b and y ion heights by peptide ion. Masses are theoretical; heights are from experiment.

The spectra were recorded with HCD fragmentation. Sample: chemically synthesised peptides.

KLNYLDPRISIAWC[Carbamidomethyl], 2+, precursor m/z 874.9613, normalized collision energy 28
179.048 17 [y1+]
242.186 5 [b2+]
356.229 4 [b3+]
365.128 15 [y2+]
436.165 3 [y3+]
519.293 4 [b4+]
600.840 1 [b10++]
632.377 6 [b5+]
636.281 1 [y5+]
657.382 3 [b11++]
692.901 12 [b12++]
747.404 53 [b6+]
754.372 1 [y12++]
785.941 13 [b13++]
905.466 1 [y7+]
1000.557 1 [b8+]
1002.519 100 [y8+]
1113.641 1 [b9+]
1117.546 6 [y9+]
1200.674 1 [b10+]
1230.630 5 [y10+]
1313.758 3 [b11+]
1384.795 8 [b12+]
1393.693 5 [y11+]
1507.736 10 [y12+]
1570.874 3 [b13+]
1620.820 4 [y13+]

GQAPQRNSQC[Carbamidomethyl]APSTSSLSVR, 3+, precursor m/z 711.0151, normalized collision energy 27
175.119 2 [y1+]
186.087 22 [b2+]
257.124 12 [b3+]
274.187 1 [y2+]
361.219 2 [y3+]
420.210 1 [b8++]
467.254 34 [y9++]
474.303 2 [y4+]
484.239 4 [b9++]
502.772 5 [y10++]
561.336 3 [y5+]
564.254 14 [b10++]
599.773 11 [b11++]
638.337 3 [b6+]
648.367 7 [y6+]
749.415 11 [y7+]
752.380 2 [b7+]
825.405 3 [y15++]
836.447 15 [y8+]
839.412 4 [b8+]
889.434 2 [y16++]
933.500 100 [y9+]
937.961 41 [y17++]
967.470 7 [b9+]
973.479 21 [y18++]
1004.537 10 [y10+]
1127.501 3 [b10+]
1164.568 10 [y11+]
1198.538 19 [b11+]

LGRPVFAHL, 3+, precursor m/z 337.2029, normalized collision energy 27
132.102 7 [y1+]
269.161 46 [y2+]
327.214 6 [b3+]
340.198 11 [y3+]
342.197 6 [y6++]
420.248 4 [y7++]
439.753 3 [b8++]
448.759 100 [y8++]
487.266 11 [y4+]
523.335 4 [b5+]
683.388 11 [y6+]
741.441 8 [b7+]

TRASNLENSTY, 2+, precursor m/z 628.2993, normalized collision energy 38
182.081 68 [y1+]
258.156 10 [b2+]
265.638 2 [b5++]
283.129 38 [y2+]
322.180 5 [b6++]
329.193 4 [b3+]
370.161 1 [y3+]
386.701 3 [b7++]
416.225 8 [b4+]
443.723 1 [b8++]
487.239 5 [b9++]
530.268 76 [b5+]
643.352 72 [b6+]
772.395 100 [b7+]
886.438 41 [b8+]
973.470 13 [b9+]
1074.517 4 [b10+]